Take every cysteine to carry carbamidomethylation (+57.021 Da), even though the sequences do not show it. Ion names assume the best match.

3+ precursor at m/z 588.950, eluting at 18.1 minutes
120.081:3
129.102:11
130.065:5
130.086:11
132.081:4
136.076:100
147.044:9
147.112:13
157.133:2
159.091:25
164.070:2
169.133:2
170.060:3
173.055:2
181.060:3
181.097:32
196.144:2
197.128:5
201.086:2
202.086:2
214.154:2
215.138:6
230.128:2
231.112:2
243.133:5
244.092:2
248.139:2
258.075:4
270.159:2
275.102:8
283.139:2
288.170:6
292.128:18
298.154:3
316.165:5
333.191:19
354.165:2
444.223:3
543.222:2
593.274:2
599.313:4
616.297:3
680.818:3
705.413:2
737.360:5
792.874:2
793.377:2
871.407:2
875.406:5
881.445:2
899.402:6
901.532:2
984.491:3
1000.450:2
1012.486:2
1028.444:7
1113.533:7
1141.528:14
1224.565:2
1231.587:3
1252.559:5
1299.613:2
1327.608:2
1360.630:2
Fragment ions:
129.102 y1-H2O
130.086 y1-NH3
136.076 immonium Y
147.112 y1
159.091 immonium W
201.086 int. EA
215.138 int. LE-CO
243.133 int. LE
275.102 b2-NH3
283.139 int. PGQ
292.128 b2
316.165 y2-NH3
333.191 y2
444.223 y3-H2O
543.222 int. PGQME
593.274 y4
616.297 y10 2+
680.818 y11 2+
737.360 y12 2+
792.874 y13-NH3 2+
793.377 y13-NH3 2+ isotope
875.406 y7
1231.587 y10
1360.630 y11
Best match: YQLEAERPGQMEWK - very high, 99%
PTMs: none
Matched intensity: 61%
Cleavages seen: 7 of 13
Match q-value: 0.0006
Source protein: DUF2249 domain-containing protein (KsCSTR_40840, Q1Q7J2)
Residues whose order the peaks leave open: Y1-Q2, A5-R7, P8-Q10, M11-E12

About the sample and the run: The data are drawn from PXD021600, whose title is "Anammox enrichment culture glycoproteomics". Species in the dataset: Candidatus Kuenenia stuttgartensis and Candidatus Brocadia sapporoensis. Sample conditions: material: enrichment culture biomass. Proteolysis: trypsin. Instrument and fragmentation method: Q Exactive, HCD.